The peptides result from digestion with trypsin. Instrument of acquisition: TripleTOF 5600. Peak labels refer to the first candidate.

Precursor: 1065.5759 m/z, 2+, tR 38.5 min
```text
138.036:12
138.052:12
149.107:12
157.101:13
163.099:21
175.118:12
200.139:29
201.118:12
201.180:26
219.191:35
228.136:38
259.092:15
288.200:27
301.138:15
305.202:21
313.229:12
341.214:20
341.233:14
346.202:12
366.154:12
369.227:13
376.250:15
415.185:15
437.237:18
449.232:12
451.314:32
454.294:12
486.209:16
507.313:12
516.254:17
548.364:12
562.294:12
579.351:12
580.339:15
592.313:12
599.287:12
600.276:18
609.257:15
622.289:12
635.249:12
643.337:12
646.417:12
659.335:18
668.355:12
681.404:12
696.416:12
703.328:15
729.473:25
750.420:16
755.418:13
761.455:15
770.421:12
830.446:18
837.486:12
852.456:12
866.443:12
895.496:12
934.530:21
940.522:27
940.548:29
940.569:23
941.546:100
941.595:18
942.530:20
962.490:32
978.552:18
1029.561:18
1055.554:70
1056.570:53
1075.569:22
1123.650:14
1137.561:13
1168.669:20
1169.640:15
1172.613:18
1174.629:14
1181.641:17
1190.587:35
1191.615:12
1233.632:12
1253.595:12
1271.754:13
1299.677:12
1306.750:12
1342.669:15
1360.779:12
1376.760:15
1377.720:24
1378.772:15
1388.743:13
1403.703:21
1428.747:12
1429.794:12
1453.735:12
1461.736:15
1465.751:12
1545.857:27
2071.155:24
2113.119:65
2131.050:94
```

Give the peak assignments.
y1 +R: 175.118
y6: 729.473
y8 +PN: 940.548
y10 +ID: 1168.669
y12 +AH: 1376.760
y16^2: 895.496
b2 +NL: 228.136
b3 +I: 341.214
b4 +L: 454.294
b9: 962.490
b10 +I: 1075.569
b11-H2O: 1172.613
a2: 200.139
a3: 313.229
parent-H2O^2: 1056.570

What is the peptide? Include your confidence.
1. NLILQGDAHIDPNVLQLTR: high

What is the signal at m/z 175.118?
m/z 175.118 is identified as y1, representing the last residue (R), charge 1+.

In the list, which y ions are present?
y1, y6, y8, y10, y12 and y16.

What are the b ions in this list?
b2, b3, b4, b9 and b10.

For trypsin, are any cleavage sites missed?
The peptide contains none.